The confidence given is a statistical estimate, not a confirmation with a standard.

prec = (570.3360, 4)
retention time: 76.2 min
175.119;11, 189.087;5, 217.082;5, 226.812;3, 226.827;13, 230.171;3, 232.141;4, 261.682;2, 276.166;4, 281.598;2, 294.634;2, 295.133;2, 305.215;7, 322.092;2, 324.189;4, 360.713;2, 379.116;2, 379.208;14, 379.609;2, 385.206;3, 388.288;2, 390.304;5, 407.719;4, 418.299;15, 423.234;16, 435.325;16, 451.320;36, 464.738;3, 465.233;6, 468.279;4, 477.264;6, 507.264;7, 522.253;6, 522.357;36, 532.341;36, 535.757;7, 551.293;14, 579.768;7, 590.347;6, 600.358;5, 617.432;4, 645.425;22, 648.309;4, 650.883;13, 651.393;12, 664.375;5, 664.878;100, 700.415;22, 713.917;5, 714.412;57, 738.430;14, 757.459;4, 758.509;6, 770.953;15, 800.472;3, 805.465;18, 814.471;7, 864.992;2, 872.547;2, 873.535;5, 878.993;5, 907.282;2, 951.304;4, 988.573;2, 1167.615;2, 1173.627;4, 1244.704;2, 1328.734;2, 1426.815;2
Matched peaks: y1 = 451.320, y2 = 522.357, y2^2+ = 261.682, y3 = 651.393, y4 = 738.430, b2 = 477.264, b3 = 590.347, b9^2+ = 600.358, b10^2+ = 664.878, b11^2+ = 714.412, b12^2+ = 770.953, b13^2+ = 814.471, b14^2+ = 878.993, y4-H2O^2+ = 360.713, b13-H2O^2+ = 805.465, int(SE-CO) = 189.087, int(SE) = 217.082, intact tag = 305.215
Hits: {"(+304.21)-GDLVSRPIGEVLSEAK(+304.21)": "99%"}
Modifications: a TMTpro tag on the N-terminus and a TMTpro tag on K16
Elemental formula: C88[13C]14H174N22[15N]4O31
Calculated mass: 2277.3189 Da
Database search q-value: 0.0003
Measured neutral mass: 2277.315 Da
Residues whose order the peaks leave open: G1-D2, V4-G9

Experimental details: Enzyme: trypsin. Recorded on Orbitrap Fusion Lumos.